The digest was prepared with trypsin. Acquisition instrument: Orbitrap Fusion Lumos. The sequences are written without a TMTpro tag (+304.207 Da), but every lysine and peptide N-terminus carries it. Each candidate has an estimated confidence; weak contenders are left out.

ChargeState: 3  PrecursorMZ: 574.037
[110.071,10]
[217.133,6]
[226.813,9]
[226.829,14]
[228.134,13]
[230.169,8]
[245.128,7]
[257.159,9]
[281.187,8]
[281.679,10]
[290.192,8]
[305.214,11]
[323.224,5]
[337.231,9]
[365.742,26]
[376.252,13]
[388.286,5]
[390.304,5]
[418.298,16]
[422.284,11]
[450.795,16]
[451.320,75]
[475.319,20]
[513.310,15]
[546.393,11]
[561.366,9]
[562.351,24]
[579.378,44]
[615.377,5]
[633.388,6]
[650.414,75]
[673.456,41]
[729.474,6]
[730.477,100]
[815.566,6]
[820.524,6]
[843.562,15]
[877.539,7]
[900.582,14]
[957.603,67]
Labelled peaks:
y1 +K	451.320
y2 +Q	579.378
y2++	290.192
y3 +A	650.414
y5 +GI	820.524
y6 +G	877.539
b1 +I	418.298
b2 +G	475.319
b4 +VV	673.456
b5 +G	730.477
b6 +L	843.562
b7 +G	900.582
b8 +G	957.603
y2-H2O	561.366
y2-NH3	562.351
y2-NH3++	281.679
y3-NH3	633.388
a1	390.304
a3	546.393
a6	815.566
internal GLG	228.134
intact tag	305.214
What it could be:
  IGVVGLGGIAQK (almost certain, 99%)
Theoretical neutral mass: 1719.0904 Da | Backbone bonds with an ion: 10 of 11 | Measured neutral mass: 1719.089 Da | Residues the ladder does not order: none